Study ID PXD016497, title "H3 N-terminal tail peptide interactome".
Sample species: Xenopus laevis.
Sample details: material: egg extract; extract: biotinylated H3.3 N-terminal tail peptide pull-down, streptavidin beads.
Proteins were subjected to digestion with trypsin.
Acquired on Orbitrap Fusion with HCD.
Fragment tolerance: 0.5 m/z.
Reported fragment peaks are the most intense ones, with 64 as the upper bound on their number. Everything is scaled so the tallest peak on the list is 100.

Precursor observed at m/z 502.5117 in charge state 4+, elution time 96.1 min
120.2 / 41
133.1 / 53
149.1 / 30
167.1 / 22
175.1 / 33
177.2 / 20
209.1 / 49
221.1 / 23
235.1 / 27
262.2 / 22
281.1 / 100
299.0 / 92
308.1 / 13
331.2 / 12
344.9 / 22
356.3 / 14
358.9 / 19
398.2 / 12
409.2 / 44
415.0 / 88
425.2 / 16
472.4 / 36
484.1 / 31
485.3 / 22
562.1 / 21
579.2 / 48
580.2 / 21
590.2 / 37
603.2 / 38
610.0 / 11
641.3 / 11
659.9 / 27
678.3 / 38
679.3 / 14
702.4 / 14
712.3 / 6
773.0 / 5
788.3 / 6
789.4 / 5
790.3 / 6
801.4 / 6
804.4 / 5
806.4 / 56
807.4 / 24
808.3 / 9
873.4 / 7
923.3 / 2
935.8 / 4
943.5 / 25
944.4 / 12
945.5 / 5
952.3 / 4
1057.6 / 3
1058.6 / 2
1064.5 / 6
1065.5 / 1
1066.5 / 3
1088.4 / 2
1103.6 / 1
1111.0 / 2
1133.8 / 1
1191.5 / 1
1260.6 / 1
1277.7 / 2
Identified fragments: {"175.1": "y1 +R", "262.2": "y2 +S", "409.2": "y3 +F", "579.2": "y5 +GL", "678.3": "y6 +V", "806.4": "y7 +Q", "943.5": "y8 +H", "472.4": "y8++", "659.9": "y11++ +DFL", "209.1": "b2 +AH", "149.1": "b3++ +S", "590.2": "b5 +FF", "804.4": "b7 +VD", "1064.5": "b9 +FL", "873.4": "b15++", "788.3": "y7-H2O", "425.2": "b4-H2O", "120.2": "imm(F)", "580.2": "y5 isotope", "679.3": "y6 isotope", "807.4": "y7 isotope", "944.4": "y8 isotope", "1065.5": "b9 isotope"}
Candidates:
  AHSFFVDFLHQVGLFSR 0.99
Elemental formula: C96H135N25O23
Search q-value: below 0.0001